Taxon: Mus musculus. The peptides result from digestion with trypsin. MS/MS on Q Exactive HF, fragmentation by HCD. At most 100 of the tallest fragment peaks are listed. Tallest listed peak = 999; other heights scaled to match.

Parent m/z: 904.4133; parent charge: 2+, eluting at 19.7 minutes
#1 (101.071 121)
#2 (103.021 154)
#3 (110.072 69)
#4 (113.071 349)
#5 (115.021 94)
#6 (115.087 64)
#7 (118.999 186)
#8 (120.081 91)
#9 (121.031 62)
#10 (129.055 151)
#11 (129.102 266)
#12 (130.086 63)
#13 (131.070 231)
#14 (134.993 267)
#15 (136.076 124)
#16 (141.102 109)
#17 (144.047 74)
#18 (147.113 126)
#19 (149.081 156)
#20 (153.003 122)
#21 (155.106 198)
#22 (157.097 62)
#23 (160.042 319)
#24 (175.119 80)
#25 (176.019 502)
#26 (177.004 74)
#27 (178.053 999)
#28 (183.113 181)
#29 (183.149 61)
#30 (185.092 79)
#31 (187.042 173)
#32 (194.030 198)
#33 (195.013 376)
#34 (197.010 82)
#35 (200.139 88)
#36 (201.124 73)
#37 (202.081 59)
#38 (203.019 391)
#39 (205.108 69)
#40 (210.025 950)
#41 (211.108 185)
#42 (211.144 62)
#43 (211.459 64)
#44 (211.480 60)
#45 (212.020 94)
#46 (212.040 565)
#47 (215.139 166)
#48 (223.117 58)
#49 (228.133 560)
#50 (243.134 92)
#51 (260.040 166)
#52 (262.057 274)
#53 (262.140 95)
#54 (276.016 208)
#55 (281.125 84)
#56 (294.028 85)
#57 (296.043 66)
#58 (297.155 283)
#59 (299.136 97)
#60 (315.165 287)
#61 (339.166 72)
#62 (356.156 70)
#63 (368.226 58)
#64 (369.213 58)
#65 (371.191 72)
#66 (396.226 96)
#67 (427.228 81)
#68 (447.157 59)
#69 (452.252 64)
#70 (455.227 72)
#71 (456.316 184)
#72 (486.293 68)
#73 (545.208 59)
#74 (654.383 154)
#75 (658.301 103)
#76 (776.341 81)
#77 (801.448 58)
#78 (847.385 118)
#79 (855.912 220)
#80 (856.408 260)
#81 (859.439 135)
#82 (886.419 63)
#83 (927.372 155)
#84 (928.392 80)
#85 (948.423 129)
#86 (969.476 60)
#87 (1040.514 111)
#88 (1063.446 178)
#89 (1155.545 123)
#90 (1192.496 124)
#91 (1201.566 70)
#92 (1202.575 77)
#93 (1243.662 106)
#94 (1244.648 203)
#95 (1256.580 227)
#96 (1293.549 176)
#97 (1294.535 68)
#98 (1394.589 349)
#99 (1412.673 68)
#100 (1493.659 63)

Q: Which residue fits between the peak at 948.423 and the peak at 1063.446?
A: Observed difference: 115.023. Matching residue: aspartate (D). Residue mass: 115.027.

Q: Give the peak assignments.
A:
- 175.119: y1
- 776.341: y6
- 847.385: y7
- 948.423: y8
- 1063.446: y9
- 1192.496: y10
- 1293.549: y11
- 1394.589: y12
- 1493.659: y13
- 228.133: b2
- 315.165: b3
- 211.108: b2-NH3
- 297.155: b3-H2O
- 396.226: b4-H2O
- 200.139: a2
- 136.076: Imm-Y

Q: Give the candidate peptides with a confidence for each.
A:
1. LNSVTTEDTATYYCAR, probability 99%

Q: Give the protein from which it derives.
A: Ig heavy chain V region 3-6 (Ighv3-6, P18531), residues 101 to 116 (shared; other genes: 40).

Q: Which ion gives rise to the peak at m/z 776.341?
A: The ion y6 gives the peak at m/z 776.341; it corresponds to the last 6 residues (TYYCAR), charge 1+.

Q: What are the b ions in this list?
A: b2 and b3.

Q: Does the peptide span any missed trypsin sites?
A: No missed sites.